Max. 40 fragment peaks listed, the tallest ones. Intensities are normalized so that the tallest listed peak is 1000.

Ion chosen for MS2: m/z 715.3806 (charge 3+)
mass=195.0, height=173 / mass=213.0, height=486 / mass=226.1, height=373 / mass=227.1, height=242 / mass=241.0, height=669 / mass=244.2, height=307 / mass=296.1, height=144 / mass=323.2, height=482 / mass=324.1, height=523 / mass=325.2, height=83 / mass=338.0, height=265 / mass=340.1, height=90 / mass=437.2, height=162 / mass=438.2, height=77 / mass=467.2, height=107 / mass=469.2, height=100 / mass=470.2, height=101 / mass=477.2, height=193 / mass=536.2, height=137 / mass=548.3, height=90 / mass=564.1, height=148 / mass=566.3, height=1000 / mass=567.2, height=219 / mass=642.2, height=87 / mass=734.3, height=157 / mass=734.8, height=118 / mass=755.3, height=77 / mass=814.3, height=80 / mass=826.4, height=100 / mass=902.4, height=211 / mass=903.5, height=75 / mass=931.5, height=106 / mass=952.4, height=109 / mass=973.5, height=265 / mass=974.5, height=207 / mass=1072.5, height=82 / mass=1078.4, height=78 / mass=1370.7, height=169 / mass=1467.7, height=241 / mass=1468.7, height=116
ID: C[+39.9949]PPPELPGGPSVFIFPPKPK 75%; alternatively other 25%
Fragment assignments:
213.0,a2
226.1,y2-H2O
241.0,b2
244.2,y2
338.0,b3
469.2,y4
536.2,a5
548.3,y5-H2O
564.1,b5
566.3,y5
567.2,y5 isotope
734.3,y14^2+
814.3,b8-NH3
826.4,y7
952.4,y18^2+
973.5,y8
974.5,y8 isotope
1072.5,y9
1370.7,y13
1467.7,y14
1468.7,y14 isotope

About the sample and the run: Digestion was done with trypsin. These are HCD spectra. Fragments were measured at unit resolution, so match them within 0.5 m/z.